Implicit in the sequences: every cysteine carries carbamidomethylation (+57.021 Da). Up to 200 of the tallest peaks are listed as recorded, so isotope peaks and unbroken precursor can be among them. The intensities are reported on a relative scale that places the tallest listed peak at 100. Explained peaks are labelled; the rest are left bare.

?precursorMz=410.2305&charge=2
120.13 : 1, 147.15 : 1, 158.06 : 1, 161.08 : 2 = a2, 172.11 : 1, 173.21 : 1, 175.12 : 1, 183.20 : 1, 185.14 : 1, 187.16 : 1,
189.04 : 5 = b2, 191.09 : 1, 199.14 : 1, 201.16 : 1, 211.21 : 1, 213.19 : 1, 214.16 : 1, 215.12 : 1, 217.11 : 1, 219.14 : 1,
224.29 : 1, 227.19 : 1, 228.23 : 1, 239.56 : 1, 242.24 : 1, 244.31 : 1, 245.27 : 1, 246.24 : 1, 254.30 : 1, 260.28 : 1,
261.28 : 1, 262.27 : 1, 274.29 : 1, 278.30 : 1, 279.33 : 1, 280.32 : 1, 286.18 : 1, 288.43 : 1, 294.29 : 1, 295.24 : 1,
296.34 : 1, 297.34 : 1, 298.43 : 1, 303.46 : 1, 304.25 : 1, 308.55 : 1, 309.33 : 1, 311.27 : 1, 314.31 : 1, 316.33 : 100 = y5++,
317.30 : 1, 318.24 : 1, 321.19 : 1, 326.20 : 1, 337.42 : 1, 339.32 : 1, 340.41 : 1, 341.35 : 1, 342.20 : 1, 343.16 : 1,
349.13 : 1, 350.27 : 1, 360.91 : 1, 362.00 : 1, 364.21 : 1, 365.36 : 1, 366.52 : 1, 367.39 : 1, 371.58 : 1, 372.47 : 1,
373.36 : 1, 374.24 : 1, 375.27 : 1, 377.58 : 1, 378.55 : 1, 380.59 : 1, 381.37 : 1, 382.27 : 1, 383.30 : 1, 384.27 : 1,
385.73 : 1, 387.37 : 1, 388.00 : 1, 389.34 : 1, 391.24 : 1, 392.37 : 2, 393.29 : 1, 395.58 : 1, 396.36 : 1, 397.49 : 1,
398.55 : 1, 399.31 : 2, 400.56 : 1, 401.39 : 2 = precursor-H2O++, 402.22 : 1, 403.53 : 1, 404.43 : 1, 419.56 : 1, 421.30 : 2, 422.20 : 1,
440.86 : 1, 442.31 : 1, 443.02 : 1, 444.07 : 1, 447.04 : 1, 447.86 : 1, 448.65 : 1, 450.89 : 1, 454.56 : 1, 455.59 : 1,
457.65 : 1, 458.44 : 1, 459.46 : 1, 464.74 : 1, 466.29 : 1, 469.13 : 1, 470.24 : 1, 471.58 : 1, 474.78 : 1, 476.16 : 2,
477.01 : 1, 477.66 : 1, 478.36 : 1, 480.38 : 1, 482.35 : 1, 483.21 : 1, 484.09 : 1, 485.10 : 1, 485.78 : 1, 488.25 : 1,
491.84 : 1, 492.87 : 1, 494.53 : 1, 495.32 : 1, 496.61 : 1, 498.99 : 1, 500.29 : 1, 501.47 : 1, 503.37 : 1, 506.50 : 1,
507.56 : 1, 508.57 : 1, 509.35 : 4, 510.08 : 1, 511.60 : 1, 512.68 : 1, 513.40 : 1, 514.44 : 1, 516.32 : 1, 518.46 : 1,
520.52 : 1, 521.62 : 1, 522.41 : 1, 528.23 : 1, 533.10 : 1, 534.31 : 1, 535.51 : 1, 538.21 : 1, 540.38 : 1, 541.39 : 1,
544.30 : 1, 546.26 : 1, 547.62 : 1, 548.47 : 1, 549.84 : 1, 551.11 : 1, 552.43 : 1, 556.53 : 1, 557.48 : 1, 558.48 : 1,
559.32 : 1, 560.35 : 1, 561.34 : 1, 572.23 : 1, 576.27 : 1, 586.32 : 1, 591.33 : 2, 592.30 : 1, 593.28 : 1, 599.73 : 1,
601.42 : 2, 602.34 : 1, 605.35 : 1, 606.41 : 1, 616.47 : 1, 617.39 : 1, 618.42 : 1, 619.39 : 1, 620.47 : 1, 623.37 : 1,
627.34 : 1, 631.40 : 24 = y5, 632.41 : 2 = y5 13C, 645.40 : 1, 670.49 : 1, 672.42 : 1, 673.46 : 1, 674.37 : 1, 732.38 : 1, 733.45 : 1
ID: GMPLFVR
Confidence: 0.90
Alternative assignments: none
Formula: C38H62N10O8S
Monoisotopic mass: 818.4473 Da
Mass error: -1.0 ppm
Explained intensity: 64%
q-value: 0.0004
Order not fixed by the main ion series: G1-M2, P3-R7

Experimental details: Material from Magallana gigas was analysed. Experimental condition: material: gill mitochondria; extract: phosphoprotein-enriched mitochondrial proteins. Protease for the digest: trypsin. Expect fragment mass errors of up to 0.5 m/z.